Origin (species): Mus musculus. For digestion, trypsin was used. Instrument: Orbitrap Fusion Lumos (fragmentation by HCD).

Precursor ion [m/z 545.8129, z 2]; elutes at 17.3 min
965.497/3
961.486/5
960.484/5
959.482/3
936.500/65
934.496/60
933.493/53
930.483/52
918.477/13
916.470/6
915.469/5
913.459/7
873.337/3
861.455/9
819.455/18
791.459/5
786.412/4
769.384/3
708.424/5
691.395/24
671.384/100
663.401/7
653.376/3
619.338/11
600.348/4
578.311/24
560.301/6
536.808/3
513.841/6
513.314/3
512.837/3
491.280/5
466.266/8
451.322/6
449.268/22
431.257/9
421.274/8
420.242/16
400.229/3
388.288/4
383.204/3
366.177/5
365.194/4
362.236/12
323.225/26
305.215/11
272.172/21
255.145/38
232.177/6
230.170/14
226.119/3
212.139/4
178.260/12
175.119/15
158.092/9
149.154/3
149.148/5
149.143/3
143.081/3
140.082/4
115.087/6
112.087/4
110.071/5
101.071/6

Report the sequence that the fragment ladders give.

The precursor, m/z 545.8129 with charge state 2+, has neutral mass 1089.611 Da.

y ions in order from the C-terminus, measured from water plus a proton (19.018):
y1 175.119: +156.101 = R
y2 272.172: +97.053 = P
y3 400.229: +128.057 = Q
y4 513.314: +113.085 = L/I
y5 600.348: +87.034 = S
y6 671.384: +71.036 = A
Spacing between the final y ion and MH+: 419.23 = D with the terminal +304.21

b series, N-terminal residue first, counted from a proton (1.007):
b1 420.242: +419.235 = D with the terminal +304.21
b2 491.280: +71.038 = A
b3 578.311: +87.031 = S
b4 691.395: +113.084 = L/I
b5 819.455: +128.060 = Q
Taking water and the last b ion from MH+ leaves 253.15 = a gap that fits P + R (order open)

Result: (tmtpro)-DASLQPR, 1089.610 Da (calculated). The mass differences alone cannot distinguish L from I.

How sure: 99%
Identified fragments:
* 671.384 = y(6)+
* 255.145 = y(2)-NH3+
* 691.395 = b(4)+
* 578.311 = b(3)+
* 272.172 = y(2)+
* 819.455 = b(5)+
* 420.242 = b(1)+
* 175.119 = y(1)+
* 305.215 = cleaved tag
* 158.092 = y(1)-NH3+
* 663.401 = a(4)+
* 560.301 = b(3)-H2O+
* 101.071 = imm. Q
* 491.280 = b(2)+
* 791.459 = a(5)+
* 600.348 = y(5)+
* 112.087 = imm. R-NH3
* 400.229 = y(3)+
* 653.376 = y(6)-H2O+
* 536.808 = precursor-H2O++
* 383.204 = y(3)-NH3+
* 513.314 = y(4)+